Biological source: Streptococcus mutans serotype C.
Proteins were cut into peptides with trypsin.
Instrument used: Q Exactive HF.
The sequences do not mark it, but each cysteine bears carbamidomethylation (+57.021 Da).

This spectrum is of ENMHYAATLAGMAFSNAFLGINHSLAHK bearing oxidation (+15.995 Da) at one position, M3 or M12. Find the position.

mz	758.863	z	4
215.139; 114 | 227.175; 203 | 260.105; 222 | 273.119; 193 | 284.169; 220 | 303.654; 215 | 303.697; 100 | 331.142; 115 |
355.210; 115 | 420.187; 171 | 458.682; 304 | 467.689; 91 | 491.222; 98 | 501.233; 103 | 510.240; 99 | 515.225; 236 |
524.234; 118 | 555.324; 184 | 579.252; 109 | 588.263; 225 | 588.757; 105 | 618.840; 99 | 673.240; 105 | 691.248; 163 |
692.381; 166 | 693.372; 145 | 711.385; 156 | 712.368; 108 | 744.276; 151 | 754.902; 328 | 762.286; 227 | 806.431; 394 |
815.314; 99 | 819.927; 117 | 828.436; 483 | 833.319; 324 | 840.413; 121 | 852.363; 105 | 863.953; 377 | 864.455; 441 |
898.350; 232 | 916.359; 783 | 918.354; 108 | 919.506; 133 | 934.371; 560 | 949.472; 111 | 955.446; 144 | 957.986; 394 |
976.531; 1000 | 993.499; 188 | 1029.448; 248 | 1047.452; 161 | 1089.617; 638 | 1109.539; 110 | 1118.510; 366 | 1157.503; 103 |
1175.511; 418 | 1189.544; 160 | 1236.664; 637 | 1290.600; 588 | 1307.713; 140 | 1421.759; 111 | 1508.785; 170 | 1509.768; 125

b8 at 934.371, y18^2 at 957.986 and b11 at 1175.511: consistent with M3, not with M12. It sits on M3: ENM[Oxidation]HYAATLAGMAFSNAFLGINHSLAHK.

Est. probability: 0.90
Peaks accounted for: [(215.14, "int(TL)"), (260.11, "int(AGM)"), (273.12, "int(SNA)"), (284.17, "y2"), (331.14, "int(AGMA)"), (355.21, "y3"), (420.19, "int(AFSN)"), (458.68, "b8-H2O^2"), (467.69, "b8^2"), (515.23, "b9-H2O^2"), (524.23, "b9^2"), (555.32, "y5"), (579.25, "b11-H2O^2"), (588.26, "b11^2"), (618.84, "y11^2"), (673.24, "b5-H2O"), (691.25, "b5"), (692.38, "y6"), (711.39, "y13^2"), (744.28, "b6-H2O"), (754.90, "y14^2"), (762.29, "b6"), (806.43, "y7"), (815.31, "b7-H2O"), (819.93, "y15-NH3^2"), (828.44, "y15^2"), (833.32, "b7"), (863.95, "y16^2"), (864.46, "y16^2 isotope"), (916.36, "b8-H2O"), (919.51, "y8"), (934.37, "b8"), (949.47, "y18-NH3^2"), (957.99, "y18^2"), (976.53, "y9"), (993.50, "y19^2"), (1029.45, "b9-H2O"), (1047.45, "b9"), (1089.62, "y10"), (1157.50, "b11-H2O"), (1175.51, "b11"), (1236.66, "y11"), (1307.71, "y12"), (1421.76, "y13"), (1508.79, "y14")]